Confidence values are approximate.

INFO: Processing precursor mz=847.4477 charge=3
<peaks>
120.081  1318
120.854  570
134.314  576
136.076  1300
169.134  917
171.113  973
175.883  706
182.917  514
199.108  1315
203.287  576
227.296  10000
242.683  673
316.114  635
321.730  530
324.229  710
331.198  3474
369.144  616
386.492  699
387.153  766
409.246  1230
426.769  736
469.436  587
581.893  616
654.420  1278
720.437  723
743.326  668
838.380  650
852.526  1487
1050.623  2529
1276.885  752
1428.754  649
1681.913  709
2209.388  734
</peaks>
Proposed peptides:
1. EDAAIDALGAYFGPVPTPTPLIPSK (0.90)
Modified residues: none | Chemical formula: C118H182N26O36 | Theoretical neutral mass: 2539.3210 Da | Precursor mass error: +0.1 ppm | Intensity explained: 40% | Bonds covered: 6 of 24 | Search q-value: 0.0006 | Precursor neutral mass: 2539.321 Da
Ion assignments: immonium F (120.08); immonium Y (136.08); b3+ (316.11); int PLI (324.23); y3+ (331.20); b4-H2O+ (369.14); b4+ (387.15); int PTPL (409.25); y8++ (426.77); y6+ (654.42); y8+ (852.53); y10+ (1050.62)

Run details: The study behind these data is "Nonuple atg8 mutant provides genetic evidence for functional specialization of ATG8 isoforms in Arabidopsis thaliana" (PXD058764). The sample was taken from Arabidopsis thaliana. Sample conditions: strain: Col-0; material: seedlings, 7-day-old; extract: streptavidin pull-down of biotinylated proteins, on-bead trypsin digest. Digestion was done with trypsin. Recorded with HCD fragmentation (instrument: Orbitrap Exploris 480).